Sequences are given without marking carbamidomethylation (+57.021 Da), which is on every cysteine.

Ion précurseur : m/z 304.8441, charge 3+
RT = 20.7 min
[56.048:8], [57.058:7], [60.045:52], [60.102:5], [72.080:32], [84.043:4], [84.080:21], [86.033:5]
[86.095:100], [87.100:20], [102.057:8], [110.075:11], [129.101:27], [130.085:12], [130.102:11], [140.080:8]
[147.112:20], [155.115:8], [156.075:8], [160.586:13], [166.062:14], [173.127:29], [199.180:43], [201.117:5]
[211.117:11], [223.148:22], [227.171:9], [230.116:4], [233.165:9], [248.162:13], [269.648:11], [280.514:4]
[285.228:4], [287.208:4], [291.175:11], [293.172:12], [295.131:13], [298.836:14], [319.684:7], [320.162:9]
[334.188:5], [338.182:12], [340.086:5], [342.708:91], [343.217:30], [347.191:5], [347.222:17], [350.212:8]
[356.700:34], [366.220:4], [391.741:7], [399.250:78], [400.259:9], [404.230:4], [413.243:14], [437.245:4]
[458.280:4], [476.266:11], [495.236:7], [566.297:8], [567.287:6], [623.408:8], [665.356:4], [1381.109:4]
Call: SLHVEVTK
Reliability: 99%
Other candidates: none found
PTMs: none; Elemental formula: C40H69N11O13; Calculated monoisotopic mass: 911.5076 Da; Share of listed intensity explained: 46%; Bond coverage: 7 of 7; Residues whose order the peaks leave open: none
Assigned peaks: 60.045 a1 | 72.080 Imm-V | 84.043 Imm-E-H2O | 84.080 Imm-K-NH3 | 86.095 Imm-L/I | 87.100 Imm-L/I M+1 | 129.101 y1-H2O | 130.085 y1-NH3 | 147.112 y1 | 160.586 b3-H2O++ | 173.127 a2 | 248.162 y2 | 298.836 p-H2O+++ | 338.182 b3 | 347.222 y3 | 356.700 y6++ | 404.230 y7-H2O++ | 413.243 y7++ | 437.245 b4 | 476.266 y4 | 566.297 b5 | 665.356 b6

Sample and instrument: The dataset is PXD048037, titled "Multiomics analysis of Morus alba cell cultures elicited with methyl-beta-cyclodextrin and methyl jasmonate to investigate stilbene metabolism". The origin of the sample is Morus alba. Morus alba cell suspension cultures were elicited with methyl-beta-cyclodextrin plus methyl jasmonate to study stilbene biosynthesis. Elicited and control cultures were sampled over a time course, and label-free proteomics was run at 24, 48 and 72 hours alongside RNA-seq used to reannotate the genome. Cleavage enzyme: trypsin. The measurements used 6550 iFunnel Q-TOF LC/MS as the mass spectrometer and CID for fragmentation.